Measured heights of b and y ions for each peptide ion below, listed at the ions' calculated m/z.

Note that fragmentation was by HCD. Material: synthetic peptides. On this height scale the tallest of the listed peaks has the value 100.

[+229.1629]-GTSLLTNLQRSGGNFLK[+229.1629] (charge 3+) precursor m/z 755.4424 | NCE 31
287.192 [19] <b1>;
376.276 [100] <y1>;
388.239 [14] <b2>;
475.271 [19] <b3>;
476.277 [5] <y7++>;
489.360 [38] <y2>;
554.327 [10] <y8++>;
588.355 [43] <b4>;
618.357 [10] <y9++>;
636.428 [24] <y3>;
657.391 [24] <b10++>;
674.899 [10] <y10++>;
700.907 [10] <b11++>;
701.440 [52] <b5>;
729.417 [10] <b12++>;
731.920 [10] <y11++>;
757.928 [5] <b13++>;
782.444 [14] <y12++>;
802.487 [24] <b6>;
807.493 [14] <y5>;
814.950 [14] <b14++>;
838.986 [10] <y13++>;
864.514 [24] <y6>;
888.484 [14] <b15++>;
895.528 [10] <y14++>;
916.530 [33] <b7>;
945.026 [14] <b16++>;
951.546 [43] <y7>;
1029.614 [19] <b8>;
1157.673 [5] <b9>

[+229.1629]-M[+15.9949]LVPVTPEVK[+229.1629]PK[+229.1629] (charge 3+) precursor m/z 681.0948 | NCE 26
376.276 [9] <y1>;
377.206 [12] <b1>;
415.797 [5] <y3++>;
465.331 [27] <y4++>;
473.328 [36] <y2>;
490.290 [9] <b2>;
578.379 [54] <y6++>;
589.358 [47] <b3>;
628.903 [15] <y7++>;
726.963 [100] <y9++>;
776.497 [17] <y10++>;
784.978 [40] <b10++>;
785.479 [32] <b5>;
830.586 [5] <y3>;
833.039 [14] <y11++>;
886.527 [15] <b6>;
929.655 [3] <y4>;
1058.697 [3] <y5>;
1112.622 [5] <b8>;
1155.750 [10] <y6>;
1452.919 [4] <y9>

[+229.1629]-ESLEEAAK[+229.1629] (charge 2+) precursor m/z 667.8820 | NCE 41
359.213 [89] <b1>;
376.276 [81] <y1>;
446.245 [85] <b2>;
447.313 [54] <y2>;
518.350 [69] <y3>;
559.329 [44] <b3>;
647.393 [54] <y4>;
688.371 [86] <b4>;
776.435 [32] <y5>;
817.414 [100] <b5>;
888.451 [70] <b6>;
889.519 [20] <y6>;
959.488 [38] <b7>;
976.551 [51] <y7>

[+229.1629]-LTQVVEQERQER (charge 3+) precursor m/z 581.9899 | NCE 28
175.119 [100] <y1>;
294.664 [68] <y4++>;
304.162 [8] <y2>;
343.254 [24] <b1>;
423.215 [64] <y6++>;
432.220 [12] <y3>;
444.302 [12] <b2>;
572.361 [72] <b3>;
586.805 [4] <y9++>;
650.834 [8] <y10++>;
656.875 [8] <b9++>;
671.429 [68] <b4>;
701.358 [36] <y11++>;
720.904 [4] <b10++>;
770.497 [16] <b5>;
785.425 [68] <b11++>;
899.540 [20] <b6>;
1156.641 [12] <b8>

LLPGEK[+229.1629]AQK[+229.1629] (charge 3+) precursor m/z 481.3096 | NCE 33
227.175 [6] <b2>;
376.276 [17] <y1>;
466.818 [10] <y4++>;
504.334 [9] <y2>;
531.340 [9] <y5++>;
559.850 [33] <y6++>;
575.371 [6] <y3>;
608.377 [100] <y7++>

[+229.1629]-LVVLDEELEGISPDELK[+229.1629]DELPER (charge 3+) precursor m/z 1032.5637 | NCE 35
175.119 [38] <y1>;
304.162 [2] <y2>;
343.254 [74] <b1>;
401.214 [35] <y3>;
442.323 [82] <b2>;
514.298 [53] <y4>;
541.391 [78] <b3>;
558.317 [7] <y7++>;
614.859 [17] <y8++>;
643.341 [77] <y5>;
654.475 [43] <b4>;
679.380 [69] <y9++>;
736.893 [2] <y10++>;
758.368 [19] <y6>;
769.502 [80] <b5>;
785.420 [43] <y11++>;
828.936 [42] <y12++>;
885.478 [11] <y13++>;
898.545 [46] <b6>;
913.989 [38] <y14++>;
978.510 [11] <y15++>;
1027.587 [100] <b7>;
1035.052 [16] <y16++>;
1099.573 [8] <y17++>;
1115.626 [11] <y7>;
1140.671 [33] <b8>;
1164.094 [21] <y18++>;
1169.661 [11] <b17++>;
1221.608 [15] <y19++>;
1227.175 [20] <b18++>;
1228.710 [9] <y8>;
1269.714 [37] <b9>;
1278.150 [18] <y20++>;
1291.696 [10] <b19++>;
1326.735 [39] <b10>;
1348.238 [7] <b20++>;
1357.752 [19] <y9>;
1377.218 [13] <y22++>;
1439.819 [17] <b11>;
1461.286 [10] <b22++>;
1526.852 [11] <b12>;
1569.832 [54] <y11>;
1656.864 [48] <y12>;
1738.931 [7] <b14>;
1769.948 [6] <y13>;
1826.970 [22] <y14>;
1956.012 [8] <y15>

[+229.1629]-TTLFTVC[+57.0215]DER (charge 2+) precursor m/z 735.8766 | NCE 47
175.119 [63] <y1>;
304.162 [100] <y2>;
331.218 [24] <b1>;
419.188 [3] <y3>;
432.266 [33] <b2>;
545.350 [27] <b3>;
579.219 [3] <y4>;
678.288 [2] <y5>;
692.418 [15] <b4>;
779.335 [1] <y6>;
793.466 [6] <b5>;
926.404 [2] <y7>

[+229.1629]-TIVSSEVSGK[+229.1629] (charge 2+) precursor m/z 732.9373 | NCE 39
331.218 [100] <b1>;
376.276 [26] <y1>;
433.297 [42] <y2>;
444.302 [97] <b2>;
520.329 [71] <y3>;
543.370 [69] <b3>;
619.398 [37] <y4>;
630.402 [30] <b4>;
717.434 [16] <b5>;
748.440 [20] <y5>;
835.472 [31] <y6>;
846.477 [47] <b6>;
922.504 [69] <y7>;
945.545 [25] <b7>;
1021.573 [41] <y8>;
1032.578 [11] <b8>;
1089.599 [4] <b9>;
1134.657 [24] <y9>